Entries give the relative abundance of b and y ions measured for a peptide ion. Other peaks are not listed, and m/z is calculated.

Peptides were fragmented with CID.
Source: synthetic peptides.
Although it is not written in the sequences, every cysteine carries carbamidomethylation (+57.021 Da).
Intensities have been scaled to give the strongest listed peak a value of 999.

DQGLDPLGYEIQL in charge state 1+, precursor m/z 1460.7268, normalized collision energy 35
- 414.198 | 3 b4
- 502.287 | 3 y4
- 529.225 | 13 b5
- 626.278 | 7 b6
- 665.350 | 12 y5
- 722.372 | 37 y6
- 739.362 | 135 b7
- 796.384 | 65 b8
- 835.456 | 10 y7
- 932.509 | 666 y8
- 959.447 | 393 b9
- 1047.536 | 131 y9
- 1088.490 | 506 b10
- 1160.620 | 17 y10
- 1201.573 | 999 b11
- 1217.641 | 131 y11
- 1329.632 | 792 b12
- 1345.700 | 35 y12

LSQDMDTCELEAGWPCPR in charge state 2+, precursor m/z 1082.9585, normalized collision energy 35
- 329.182 | 4 b3
- 432.202 | 24 y3
- 444.209 | 15 b4
- 529.255 | 999 y4
- 543.263 | 5 y9^2+
- 575.249 | 58 b5
- 690.276 | 44 b6
- 715.334 | 238 y5
- 738.324 | 7 y12^2+
- 772.356 | 440 y6
- 791.324 | 25 b7
- 843.393 | 430 y7
- 861.358 | 8 y14^2+
- 951.355 | 28 b8
- 972.436 | 160 y8
- 982.900 | 15 y16^2+
- 1026.416 | 13 y17^2+
- 1085.520 | 2 y9
- 1193.481 | 52 b10
- 1214.562 | 37 y10
- 1322.524 | 129 b11
- 1374.593 | 51 y11
- 1393.561 | 145 b12
- 1450.583 | 103 b13
- 1475.641 | 68 y12
- 1590.667 | 64 y13
- 1636.662 | 336 b14
- 1721.708 | 22 y14
- 1733.715 | 14 b15
- 1836.735 | 14 y15
- 1893.745 | 31 b16
- 1990.798 | 1 b17

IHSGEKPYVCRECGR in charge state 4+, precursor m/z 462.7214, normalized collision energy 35
- 175.119 | 5 y1
- 196.589 | 1 y3^2+
- 198.106 | 1 b4^2+
- 218.119 | 1 b6^3+
- 226.443 | 5 y5^3+
- 232.140 | 5 y2
- 251.150 | 537 b2
- 261.110 | 26 y4^2+
- 304.824 | 1 b8^3+
- 326.674 | 12 b6^2+
- 338.182 | 41 b3
- 339.161 | 18 y5^2+
- 367.164 | 7 y8^3+
- 375.201 | 12 b7^2+
- 391.190 | 12 b10^3+
- 392.171 | 31 y3
- 395.204 | 22 b4
- 419.176 | 59 y6^2+
- 442.213 | 125 y10^3+
- 443.224 | 34 b11^3+
- 456.732 | 15 b8^2+
- 468.711 | 158 y7^2+
- 504.234 | 3 y12^3+
- 506.267 | 62 b9^2+
- 521.214 | 45 y4
- 524.246 | 92 b5
- 539.582 | 24 b13^3+
- 550.242 | 227 y8^2+
- 586.282 | 26 b10^2+
- 598.769 | 999 y9^2+
- 652.341 | 76 b6
- 662.816 | 54 y10^2+
- 677.315 | 2 y5
- 727.337 | 14 y11^2+
- 728.854 | 3 b12^2+
- 749.394 | 1 b7
- 755.848 | 15 y12^2+
- 799.364 | 7 y13^2+
- 808.869 | 1 b13^2+
- 837.345 | 1 y6
- 837.380 | 1 b14^2+
- 867.894 | 1 y14^2+
- 1099.477 | 1 y8

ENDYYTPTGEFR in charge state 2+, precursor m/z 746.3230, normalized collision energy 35
- 244.093 | 8 b2
- 322.187 | 48 y2
- 353.680 | 1 y6^2+
- 359.120 | 26 b3
- 404.203 | 1 y7^2+
- 451.230 | 14 y3
- 508.251 | 55 y4
- 522.183 | 53 b4
- 567.267 | 10 y9^2+
- 609.299 | 15 y5
- 624.780 | 10 y10^2+
- 681.802 | 9 y11^2+
- 685.246 | 179 b5
- 706.352 | 999 y6
- 786.294 | 155 b6
- 807.400 | 706 y7
- 883.347 | 3 b7
- 970.463 | 366 y8
- 984.395 | 12 b8
- 1041.416 | 4 b9
- 1133.526 | 62 y9
- 1170.459 | 38 b10
- 1248.553 | 47 y10
- 1317.527 | 13 b11

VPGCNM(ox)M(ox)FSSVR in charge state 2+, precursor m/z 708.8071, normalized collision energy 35
- 254.150 | 2 b3
- 274.187 | 11 y2
- 361.219 | 38 y3
- 414.181 | 15 b4
- 445.199 | 7 y7^2+
- 448.251 | 65 y4
- 502.220 | 22 y8^2+
- 528.224 | 15 b5
- 582.236 | 27 y9^2+
- 595.320 | 71 y5
- 610.746 | 59 y10^2+
- 659.273 | 999 y11^2+
- 675.259 | 25 b6
- 742.355 | 32 y6
- 822.294 | 5 b7
- 889.391 | 23 y7
- 969.363 | 20 b8
- 1003.434 | 42 y8
- 1056.395 | 14 b9
- 1143.427 | 8 b10
- 1163.464 | 10 y9
- 1220.486 | 82 y10
- 1242.495 | 22 b11
- 1317.538 | 4 y11

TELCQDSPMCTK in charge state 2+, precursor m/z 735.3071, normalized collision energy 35
- 231.098 | 101 b2
- 248.160 | 98 y2
- 344.182 | 108 b3
- 362.162 | 11 y6^2+
- 408.191 | 265 y3
- 504.212 | 184 b4
- 539.232 | 72 y4
- 563.720 | 376 y9^2+
- 620.262 | 997 y10^2+
- 632.271 | 153 b5
- 636.284 | 999 y5
- 684.783 | 53 y11^2+
- 723.316 | 719 y6
- 747.298 | 183 b6
- 834.330 | 389 b7
- 838.343 | 514 y7
- 931.383 | 52 b8
- 966.402 | 558 y8
- 1062.423 | 187 b9
- 1126.433 | 496 y9
- 1222.454 | 216 b10
- 1239.517 | 324 y10
- 1323.501 | 118 b11
- 1368.559 | 7 y11

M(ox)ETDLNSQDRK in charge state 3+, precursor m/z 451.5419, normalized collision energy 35
- 147.113 | 2 y1
- 152.111 | 12 y2^2+
- 209.624 | 2 y3^2+
- 273.653 | 3 y4^2+
- 277.085 | 34 b2
- 303.214 | 35 y2
- 317.169 | 33 y5^2+
- 374.191 | 57 y6^2+
- 378.133 | 5 b3
- 418.241 | 31 y3
- 430.733 | 999 y7^2+
- 488.246 | 67 y8^2+
- 493.160 | 21 b4
- 538.770 | 199 y9^2+
- 546.299 | 10 y4
- 603.291 | 69 y10^2+
- 603.756 | 69 b10^2+
- 606.244 | 8 b5
- 633.331 | 9 y5
- 720.287 | 5 b6
- 747.374 | 2 y6
- 807.319 | 1 b7
- 860.458 | 1 y7
- 975.485 | 1 y8
- 1050.404 | 3 b9

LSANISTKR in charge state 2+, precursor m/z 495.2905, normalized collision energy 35
- 175.119 | 160 y1
- 201.123 | 107 b2
- 246.150 | 8 y4^2+
- 272.160 | 22 b3
- 303.214 | 65 y2
- 359.714 | 150 y6^2+
- 386.203 | 221 b4
- 395.233 | 848 y7^2+
- 404.262 | 125 y3
- 408.235 | 8 b8^2+
- 438.749 | 999 y8^2+
- 491.294 | 312 y4
- 499.287 | 22 b5
- 586.320 | 36 b6
- 604.378 | 287 y5
- 687.367 | 16 b7
- 718.421 | 269 y6
- 789.458 | 349 y7
- 815.462 | 34 b8
- 876.490 | 94 y8

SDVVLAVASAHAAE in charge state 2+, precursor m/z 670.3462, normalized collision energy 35
- 203.066 | 1 b2
- 219.098 | 25 y2
- 290.135 | 33 y3
- 302.135 | 42 b3
- 378.188 | 1 y8^2+
- 401.203 | 56 b4
- 427.194 | 138 y4
- 470.248 | 8 y10^2+
- 498.231 | 162 y5
- 514.287 | 101 b5
- 525.783 | 261 b11^2+
- 561.301 | 449 b12^2+
- 569.317 | 14 y12^2+
- 585.263 | 806 y6
- 585.324 | 806 b6
- 596.820 | 999 b13^2+
- 656.300 | 327 y7
- 684.393 | 182 b7
- 755.368 | 771 y8
- 755.430 | 771 b8
- 826.405 | 202 y9
- 842.462 | 154 b9
- 913.499 | 37 b10
- 939.489 | 123 y10
- 1038.558 | 35 y11
- 1050.558 | 140 b11
- 1121.595 | 201 b12
- 1137.626 | 3 y12
- 1192.632 | 496 b13
- 1252.653 | 1 y13

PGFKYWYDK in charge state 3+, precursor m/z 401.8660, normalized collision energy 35
- 147.113 | 67 y1
- 155.081 | 39 b2
- 213.105 | 2 y3^2+
- 215.626 | 17 b4^2+
- 262.140 | 30 y2
- 297.158 | 97 b5^2+
- 302.150 | 47 b3
- 306.145 | 96 y4^2+
- 387.676 | 64 y5^2+
- 390.197 | 146 b6^2+
- 425.203 | 146 y3
- 430.245 | 62 b4
- 451.724 | 39 y6^2+
- 471.729 | 60 b7^2+
- 525.258 | 174 y7^2+
- 529.243 | 247 b8^2+
- 553.769 | 999 y8^2+
- 593.308 | 30 b5
- 611.282 | 139 y4
- 774.346 | 99 y5
- 779.388 | 18 b6
- 902.441 | 19 y6
- 942.451 | 7 b7

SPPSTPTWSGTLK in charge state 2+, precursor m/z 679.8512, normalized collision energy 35
- 260.197 | 4 y2
- 282.145 | 37 b3
- 346.192 | 1 y6^2+
- 361.245 | 3 y3
- 369.177 | 43 b4
- 396.716 | 1 y7^2+
- 418.266 | 15 y4
- 445.243 | 10 y8^2+
- 470.225 | 153 b5
- 495.766 | 15 y9^2+
- 505.298 | 51 y5
- 539.282 | 1 y10^2+
- 567.277 | 6 b6
- 587.809 | 698 y11^2+
- 636.335 | 416 y12^2+
- 668.325 | 15 b7
- 691.377 | 26 y6
- 792.425 | 21 y7
- 854.404 | 28 b8
- 889.478 | 834 y8
- 941.436 | 12 b9
- 990.525 | 150 y9
- 1077.557 | 166 y10
- 1099.505 | 14 b11
- 1174.610 | 999 y11
- 1212.589 | 25 b12

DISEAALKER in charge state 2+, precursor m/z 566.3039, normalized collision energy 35
- 175.119 | 47 y1
- 229.118 | 105 b2
- 304.162 | 110 y2
- 308.692 | 4 y5^2+
- 316.150 | 54 b3
- 344.211 | 64 y6^2+
- 408.732 | 75 y7^2+
- 414.727 | 2 b8^2+
- 432.257 | 179 y3
- 445.193 | 34 b4
- 452.248 | 999 y8^2+
- 479.248 | 5 b9^2+
- 508.790 | 733 y9^2+
- 516.230 | 48 b5
- 545.341 | 240 y4
- 587.267 | 76 b6
- 616.378 | 380 y5
- 687.415 | 496 y6
- 700.351 | 61 b7
- 816.457 | 168 y7
- 828.446 | 11 b8
- 903.489 | 600 y8
- 957.489 | 121 b9

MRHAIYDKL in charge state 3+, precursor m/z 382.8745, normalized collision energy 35
- 132.102 | 114 y1
- 188.116 | 9 y3^2+
- 213.108 | 94 b3^2+
- 248.626 | 245 b4^2+
- 260.197 | 250 y2
- 269.647 | 174 y4^2+
- 288.149 | 104 b2
- 305.168 | 759 b5^2+
- 326.189 | 266 y5^2+
- 361.708 | 369 y6^2+
- 375.224 | 159 y3
- 386.700 | 26 b6^2+
- 425.208 | 475 b3
- 430.237 | 53 y7^2+
- 444.213 | 458 b7^2+
- 496.245 | 574 b4
- 508.261 | 606 b8^2+
- 508.288 | 606 y8^2+
- 538.287 | 999 y4
- 609.329 | 217 b5
- 651.371 | 184 y5
- 722.408 | 26 y6
- 772.392 | 51 b6
- 887.419 | 84 b7

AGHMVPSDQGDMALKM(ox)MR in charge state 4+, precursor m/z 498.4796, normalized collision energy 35
- 175.119 | 36 y1
- 194.435 | 5 y4^3+
- 199.086 | 31 b4^2+
- 227.101 | 33 y3^2+
- 248.620 | 31 b5^2+
- 266.125 | 41 b3
- 291.149 | 52 y4^2+
- 297.147 | 150 b6^2+
- 299.489 | 32 y7^3+
- 306.159 | 10 y2
- 340.663 | 172 b7^2+
- 347.691 | 31 y5^2+
- 356.838 | 17 y9^3+
- 383.209 | 43 y6^2+
- 397.165 | 206 b4
- 398.176 | 410 b8^2+
- 399.524 | 261 y10^3+
- 437.867 | 266 y11^3+
- 448.729 | 251 y7^2+
- 453.195 | 336 y3
- 462.206 | 653 b9^2+
- 466.877 | 185 y12^3+
- 496.234 | 5 b5
- 506.243 | 54 y8^2+
- 532.251 | 13 y14^3+
- 534.754 | 863 y9^2+
- 548.230 | 23 b11^2+
- 562.586 | 47 b16^3+
- 575.931 | 27 y15^3+
- 581.290 | 73 y4
- 593.286 | 51 b6
- 598.783 | 999 y10^2+
- 606.266 | 33 b17^3+
- 640.625 | 83 y17^3+
- 649.269 | 30 b13^2+
- 656.296 | 410 y11^2+
- 680.318 | 91 b7
- 694.374 | 34 y5
- 699.812 | 188 y12^2+
- 705.811 | 92 b14^2+
- 748.339 | 59 y13^2+
- 765.411 | 7 y6
- 795.345 | 58 b8
- 797.873 | 11 y14^2+
- 843.376 | 6 b16^2+
- 863.393 | 25 y15^2+
- 896.451 | 14 y7
- 908.896 | 3 b17^2+
- 960.433 | 1 y17^2+
- 1011.478 | 1 y8